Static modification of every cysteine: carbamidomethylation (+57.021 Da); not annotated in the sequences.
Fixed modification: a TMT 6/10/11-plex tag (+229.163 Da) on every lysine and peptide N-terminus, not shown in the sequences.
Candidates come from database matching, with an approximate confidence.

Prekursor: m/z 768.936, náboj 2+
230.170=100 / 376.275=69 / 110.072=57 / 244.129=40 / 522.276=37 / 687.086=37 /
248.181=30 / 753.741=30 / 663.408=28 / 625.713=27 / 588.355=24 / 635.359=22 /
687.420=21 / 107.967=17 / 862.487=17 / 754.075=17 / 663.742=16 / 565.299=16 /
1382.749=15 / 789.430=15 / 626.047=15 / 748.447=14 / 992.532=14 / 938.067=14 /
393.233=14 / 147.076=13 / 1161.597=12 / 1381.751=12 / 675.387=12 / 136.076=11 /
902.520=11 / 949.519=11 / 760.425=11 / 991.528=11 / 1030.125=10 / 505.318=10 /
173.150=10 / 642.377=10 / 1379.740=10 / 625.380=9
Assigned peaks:
y1+: 376.275
y3+: 588.355
y4+: 675.387
y5+: 789.430
y6+: 902.520
b1+: 393.233
b2+: 522.276
b3+: 635.359
b4+: 748.447
b5+: 862.487
b6+: 949.519
b8+: 1161.597
parent-NH3++: 760.425
imm Y: 136.076
intact tag: 230.170
ID: YEILNSPDK (prob. 0.99)
Theoretical neutral mass: 1535.8601 Da
Intensity explained: 44%
Backbone bonds with an ion: 7 of 8
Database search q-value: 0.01
Precursor neutral mass: 1535.857 Da
Order taken from the database: P7-D8

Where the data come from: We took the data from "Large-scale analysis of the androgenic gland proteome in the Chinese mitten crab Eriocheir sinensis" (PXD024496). Taxon: Eriocheir sinensis. Sample details: material: androgenic gland. enzyme=trypsin. Setup: Q Exactive HF, HCD.